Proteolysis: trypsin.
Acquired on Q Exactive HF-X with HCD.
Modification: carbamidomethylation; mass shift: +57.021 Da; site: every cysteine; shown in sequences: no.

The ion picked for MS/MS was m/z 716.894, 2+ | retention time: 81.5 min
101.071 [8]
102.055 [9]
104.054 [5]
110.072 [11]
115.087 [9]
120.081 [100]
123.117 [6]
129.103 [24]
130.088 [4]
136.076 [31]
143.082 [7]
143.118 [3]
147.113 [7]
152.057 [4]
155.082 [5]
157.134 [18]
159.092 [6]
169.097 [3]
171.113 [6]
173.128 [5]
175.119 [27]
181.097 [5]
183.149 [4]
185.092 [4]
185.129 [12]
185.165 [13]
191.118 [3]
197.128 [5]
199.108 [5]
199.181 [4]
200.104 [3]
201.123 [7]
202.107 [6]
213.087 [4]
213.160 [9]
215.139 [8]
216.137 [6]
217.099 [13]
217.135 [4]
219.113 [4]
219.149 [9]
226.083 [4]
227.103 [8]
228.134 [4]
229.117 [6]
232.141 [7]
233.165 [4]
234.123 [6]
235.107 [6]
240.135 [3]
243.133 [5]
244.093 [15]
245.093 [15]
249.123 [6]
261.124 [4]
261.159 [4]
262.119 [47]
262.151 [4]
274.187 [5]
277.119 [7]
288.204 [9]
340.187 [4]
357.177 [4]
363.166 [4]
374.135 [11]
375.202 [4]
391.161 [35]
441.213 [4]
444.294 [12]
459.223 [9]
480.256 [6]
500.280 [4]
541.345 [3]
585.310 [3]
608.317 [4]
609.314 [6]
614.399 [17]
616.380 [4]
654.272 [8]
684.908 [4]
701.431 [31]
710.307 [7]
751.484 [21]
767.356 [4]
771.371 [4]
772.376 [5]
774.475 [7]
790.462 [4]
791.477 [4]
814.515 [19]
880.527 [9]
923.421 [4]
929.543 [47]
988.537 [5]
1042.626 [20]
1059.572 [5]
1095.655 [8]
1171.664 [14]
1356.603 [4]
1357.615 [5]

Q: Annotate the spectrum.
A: 175.119 [y1+], 274.187 [y2+], 444.294 [y4+], 614.399 [y6+], 701.431 [y7+], 814.515 [y8+], 929.543 [y9+], 1042.626 [y10+], 1171.664 [y11+], 262.119 [b2+], 391.161 [b3+], 245.093 [b2-NH3+], 374.135 [b3-NH3+], 234.123 [a2+], 363.166 [a3+], 143.118 [int(GI-CO)], 171.113 [int(GI)], 173.128 [int(LS-CO)], 185.165 [int(LV-CO)], 201.123 [int(LS)], 213.160 [int(LV)], 215.139 [int(EI-CO)], 226.083 [int(NE-H2O)], 228.134 [int(GIG)], 229.117 [int(ID)], 243.133 [int(EI)], 244.093 [int(NE)], 357.177 [int(NEI)], 102.055 [imm(E)], 120.081 [imm(F)]

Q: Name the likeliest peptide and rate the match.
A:
#1 FNEIDLSGIGLVR [almost certain]